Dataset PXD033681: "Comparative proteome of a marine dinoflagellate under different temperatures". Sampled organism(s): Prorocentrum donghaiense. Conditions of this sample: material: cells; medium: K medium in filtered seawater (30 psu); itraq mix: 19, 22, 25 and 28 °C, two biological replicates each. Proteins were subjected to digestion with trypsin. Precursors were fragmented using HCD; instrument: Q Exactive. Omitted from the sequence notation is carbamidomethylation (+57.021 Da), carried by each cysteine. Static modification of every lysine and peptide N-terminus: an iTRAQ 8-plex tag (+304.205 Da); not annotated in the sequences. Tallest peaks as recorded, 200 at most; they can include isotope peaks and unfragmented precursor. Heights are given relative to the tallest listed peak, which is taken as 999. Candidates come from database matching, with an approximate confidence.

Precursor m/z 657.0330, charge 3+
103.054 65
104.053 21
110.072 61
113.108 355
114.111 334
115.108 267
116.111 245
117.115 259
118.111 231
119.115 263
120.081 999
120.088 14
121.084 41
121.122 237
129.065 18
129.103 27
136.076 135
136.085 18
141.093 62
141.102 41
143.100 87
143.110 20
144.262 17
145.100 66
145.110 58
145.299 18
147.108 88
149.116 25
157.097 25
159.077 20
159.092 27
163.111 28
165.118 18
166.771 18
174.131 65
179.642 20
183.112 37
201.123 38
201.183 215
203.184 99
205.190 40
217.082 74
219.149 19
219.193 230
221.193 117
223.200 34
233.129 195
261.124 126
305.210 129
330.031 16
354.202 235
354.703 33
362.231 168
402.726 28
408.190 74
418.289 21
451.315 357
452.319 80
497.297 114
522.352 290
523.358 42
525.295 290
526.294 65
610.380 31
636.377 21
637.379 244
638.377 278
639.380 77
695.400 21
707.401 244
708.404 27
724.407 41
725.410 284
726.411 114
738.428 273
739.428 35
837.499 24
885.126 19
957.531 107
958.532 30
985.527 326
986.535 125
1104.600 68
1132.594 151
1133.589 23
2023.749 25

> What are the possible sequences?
{"GYISPYFVTN(deam)AK": "99%"}

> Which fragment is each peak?
113.108 → reporter
114.111 → reporter
115.108 → reporter
116.111 → reporter
117.115 → reporter
118.111 → reporter
119.115 → reporter
121.122 → reporter
136.076 → Y immonium
183.112 → int IS-H2O
201.123 → int IS
217.082 → int TN(deam)
233.129 → int PY-CO
261.124 → int PY
305.210 → cleaved tag
362.231 → b1
408.190 → int PYF
451.315 → y1
452.319 → y1+i
497.297 → a2
522.352 → y2
523.358 → y2+i
525.295 → b2
526.294 → b2+i
610.380 → a3
637.379 → y3
638.377 → b3
639.380 → b3+i
707.401 → b4-H2O
708.404 → b4-H2O+i
725.410 → b4
726.411 → b4+i
738.428 → y4
739.428 → y4+i
837.499 → y5
957.531 → a6
958.532 → a6+i
985.527 → b6
986.535 → b6+i
1104.600 → a7
1132.594 → b7
1133.589 → b7+i